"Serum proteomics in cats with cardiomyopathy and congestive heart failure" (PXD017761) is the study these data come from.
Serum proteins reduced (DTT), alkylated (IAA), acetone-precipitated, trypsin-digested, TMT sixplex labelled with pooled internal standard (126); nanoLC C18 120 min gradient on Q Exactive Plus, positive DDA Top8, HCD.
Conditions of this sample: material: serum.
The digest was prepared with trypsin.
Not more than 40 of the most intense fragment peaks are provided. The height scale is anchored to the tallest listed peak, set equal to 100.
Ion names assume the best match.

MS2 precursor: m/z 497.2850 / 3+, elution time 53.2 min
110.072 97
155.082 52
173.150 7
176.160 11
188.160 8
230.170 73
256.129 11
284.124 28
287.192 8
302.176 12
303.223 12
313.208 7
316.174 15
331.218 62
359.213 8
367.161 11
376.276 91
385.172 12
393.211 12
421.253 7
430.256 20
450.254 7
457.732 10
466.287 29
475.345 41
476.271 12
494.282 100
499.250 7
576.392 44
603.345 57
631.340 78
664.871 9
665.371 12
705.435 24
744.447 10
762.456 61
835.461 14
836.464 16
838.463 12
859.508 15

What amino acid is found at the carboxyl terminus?
That is lysine (K).

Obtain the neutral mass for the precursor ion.
Subtract 1.00728 from the m/z and multiply the result by 3: 1488.833 Da.

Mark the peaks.
m/z 376.276: y1
m/z 475.345: y2
m/z 576.392: y3
m/z 705.435: y4
m/z 762.456: y5
m/z 859.508: y6
m/z 430.256: y6++
m/z 331.218: b1
m/z 494.282: b2
m/z 631.340: b3
m/z 316.174: b3++
m/z 393.211: b5++
m/z 457.732: b6++
m/z 744.447: y5-H2O
m/z 421.253: y6-H2O++
m/z 476.271: b2-H2O
m/z 499.250: b7-H2O++
m/z 303.223: a1
m/z 466.287: a2
m/z 603.345: a3
m/z 155.082: internal-PG
m/z 284.124: internal-PGE
m/z 385.172: internal-PGET
m/z 110.072: imm. H
m/z 230.170: intact tag

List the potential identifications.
{"[TMT6plex]-TYHPGETVK[TMT6plex]": 0.99}